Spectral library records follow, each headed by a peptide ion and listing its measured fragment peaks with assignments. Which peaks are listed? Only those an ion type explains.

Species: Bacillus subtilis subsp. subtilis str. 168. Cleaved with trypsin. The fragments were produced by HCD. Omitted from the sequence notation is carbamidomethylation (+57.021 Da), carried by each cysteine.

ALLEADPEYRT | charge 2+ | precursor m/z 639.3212
102.055 Th / 12 = y1-H2O
136.075 Th / 14 = immonium Y
157.133 Th / 37 = a2
185.128 Th / 31 = b2
298.209 Th / 6 = b3
314.170 Th / 6 = internal LEA
439.227 Th / 16 = y3
665.322 Th / 100 = y5
780.345 Th / 8 = y6
851.382 Th / 13 = y7
980.426 Th / 18 = y8
1093.516 Th / 10 = y9
Conf.: very high

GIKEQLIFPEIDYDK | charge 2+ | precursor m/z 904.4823
102.055 Th / 10 = immonium E
120.080 Th / 20 = immonium F
129.102 Th / 100 = y1-H2O
136.075 Th / 17 = immonium Y
143.117 Th / 11 = a2
147.112 Th / 9 = y1
371.189 Th / 5 = internal EQL
425.200 Th / 11 = y3
428.246 Th / 13 = b4
455.212 Th / 12 = internal PEID
540.227 Th / 9 = y4
653.308 Th / 13 = y5
669.386 Th / 5 = b6
879.402 Th / 38 = y7
1026.467 Th / 24 = y8
1139.557 Th / 14 = y9
1252.627 Th / 5 = y10
1363.657 Th / 5 = y11-NH3
Conf.: high